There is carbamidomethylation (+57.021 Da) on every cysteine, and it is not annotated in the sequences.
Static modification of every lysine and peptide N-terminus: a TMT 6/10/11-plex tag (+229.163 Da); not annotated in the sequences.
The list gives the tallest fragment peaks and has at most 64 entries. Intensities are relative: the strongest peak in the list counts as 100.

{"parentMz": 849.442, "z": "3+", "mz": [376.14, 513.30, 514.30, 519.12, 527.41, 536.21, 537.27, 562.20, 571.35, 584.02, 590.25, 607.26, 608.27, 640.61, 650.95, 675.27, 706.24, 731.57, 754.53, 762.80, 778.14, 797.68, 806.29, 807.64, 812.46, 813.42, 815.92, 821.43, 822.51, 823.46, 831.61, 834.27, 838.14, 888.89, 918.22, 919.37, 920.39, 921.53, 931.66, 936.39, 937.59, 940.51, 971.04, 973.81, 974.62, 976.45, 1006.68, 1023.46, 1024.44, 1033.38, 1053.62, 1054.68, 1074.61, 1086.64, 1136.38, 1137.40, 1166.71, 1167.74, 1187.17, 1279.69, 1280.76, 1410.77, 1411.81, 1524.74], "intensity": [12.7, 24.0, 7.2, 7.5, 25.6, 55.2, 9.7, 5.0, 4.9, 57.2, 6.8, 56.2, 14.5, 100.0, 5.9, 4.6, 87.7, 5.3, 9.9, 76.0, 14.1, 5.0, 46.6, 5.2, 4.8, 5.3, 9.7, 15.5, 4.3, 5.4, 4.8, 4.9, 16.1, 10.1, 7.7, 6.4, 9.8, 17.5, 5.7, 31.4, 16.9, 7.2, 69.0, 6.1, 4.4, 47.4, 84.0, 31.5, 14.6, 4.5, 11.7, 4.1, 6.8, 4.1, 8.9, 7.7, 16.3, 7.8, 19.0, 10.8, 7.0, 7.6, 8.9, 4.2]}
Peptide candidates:
1) LGIPDSQIILMLSDDVACNSR - very high, 99%
PTMs: only the fixed ones
Calculated mass: 2545.3083 Da
Bonds covered: 14 of 20
From protein: GPI-anchor transamidase (GPI8, P49018)
Residues: 68-88
Neutral mass: 2545.304 Da
Residues the ladder does not order: L1-I3, P4-S6, N19-R21
What each peak is:
376.14,y3
536.21,y4
607.26,y5
706.24,y6
821.43,y7
936.39,y8
1023.46,y9
1136.38,y10
513.30,b3
812.46,b6
940.51,b7
1053.62,b8
527.41,b8++
1166.71,b9
584.02,b9++
1279.69,b10
640.61,b10++
1410.77,b11
762.80,b12++
806.29,b13++
519.12,y4-NH3
590.25,y5-NH3
514.30,b3 iso1
537.27,y4 iso1
608.27,y5 iso1
822.51,y7 iso1
1024.44,y9 iso1
1054.68,b8 iso1
1137.40,y10 iso1
1167.74,b9 iso1
1280.76,b10 iso1

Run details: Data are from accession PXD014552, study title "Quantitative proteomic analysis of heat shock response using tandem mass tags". The sample was obtained from Saccharomyces cerevisiae. Yeast proteome changes during the heat shock response were quantified with TMT 2-plex labelling to assess the precision of peptide-level quantitation using multinotch MS3. Each labelled mix combines two conditions, was fractionated by basic-pH reversed-phase chromatography, and was analysed as a series of fractions; three such experiments were run. Recorded for this sample: run type: fraction series; method: TMT 2-plex, multinotch SPS-MS3, Orbitrap Fusion; fraction: super-fraction 8. Fragment m/z values are accurate only to about 0.5.